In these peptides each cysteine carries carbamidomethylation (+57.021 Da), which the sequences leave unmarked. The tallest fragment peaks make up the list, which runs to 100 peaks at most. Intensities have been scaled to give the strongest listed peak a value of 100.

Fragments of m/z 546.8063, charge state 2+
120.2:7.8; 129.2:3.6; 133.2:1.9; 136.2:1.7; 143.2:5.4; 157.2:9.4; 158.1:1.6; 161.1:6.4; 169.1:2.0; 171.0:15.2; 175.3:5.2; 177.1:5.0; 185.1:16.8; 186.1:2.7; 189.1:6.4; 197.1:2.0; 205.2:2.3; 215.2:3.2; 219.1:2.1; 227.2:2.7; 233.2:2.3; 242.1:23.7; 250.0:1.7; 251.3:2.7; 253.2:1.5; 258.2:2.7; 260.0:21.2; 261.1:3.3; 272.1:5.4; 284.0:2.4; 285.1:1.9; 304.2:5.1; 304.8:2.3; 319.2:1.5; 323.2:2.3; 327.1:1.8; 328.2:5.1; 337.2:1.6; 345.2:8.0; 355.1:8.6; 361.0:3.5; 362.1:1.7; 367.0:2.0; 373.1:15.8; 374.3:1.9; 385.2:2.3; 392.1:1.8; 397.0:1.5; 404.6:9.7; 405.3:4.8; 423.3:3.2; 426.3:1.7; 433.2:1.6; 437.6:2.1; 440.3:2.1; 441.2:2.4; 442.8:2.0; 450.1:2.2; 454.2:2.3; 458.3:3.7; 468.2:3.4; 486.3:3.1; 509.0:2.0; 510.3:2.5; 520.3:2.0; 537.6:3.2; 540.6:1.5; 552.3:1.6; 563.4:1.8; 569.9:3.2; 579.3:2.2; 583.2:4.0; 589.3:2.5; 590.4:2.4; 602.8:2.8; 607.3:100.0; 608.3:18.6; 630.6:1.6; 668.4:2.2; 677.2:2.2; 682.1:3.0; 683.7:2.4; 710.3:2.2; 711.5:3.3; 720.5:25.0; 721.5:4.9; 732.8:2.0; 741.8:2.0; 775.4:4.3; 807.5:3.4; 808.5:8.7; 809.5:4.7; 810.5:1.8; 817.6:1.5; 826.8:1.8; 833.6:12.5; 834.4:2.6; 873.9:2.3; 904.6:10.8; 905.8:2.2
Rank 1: TSALLPTYAR (confidence 0.99)
PTMs: none
Explained intensity: 56%
Bonds covered: 6 of 9
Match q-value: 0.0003
Protein match: Acetylornithine aminotransferase (argD, A0A2N9AL58)
Protein positions: 2-11
Stretches of unproven order: T1-S2, T7-A9
Peak identities: {"y1": 175.3, "y4": 510.3, "y5": 607.3, "y6": 720.5, "y7": 833.6, "y8": 904.6, "b2": 189.1, "b3": 260.0, "b4": 373.1, "b5": 486.3, "y1-H2O": 157.2, "y5-H2O": 589.3, "b2-H2O": 171.0, "b3-H2O": 242.1, "b4-H2O": 355.1, "a2": 161.1, "a4": 345.2, "y5 isotope": 608.3, "y6 isotope": 721.5, "y7 isotope": 834.4, "y8 isotope": 905.8}

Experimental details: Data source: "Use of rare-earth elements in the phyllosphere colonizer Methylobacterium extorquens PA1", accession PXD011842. The sample derives from Methylorubrum extorquens PA1. Sample details: strain: PA1; material: bacterial cells. Proteins were digested with trypsin. Acquisition details: instrument Orbitrap Fusion, fragmentation HCD. Expect fragment mass errors of up to 0.5 m/z.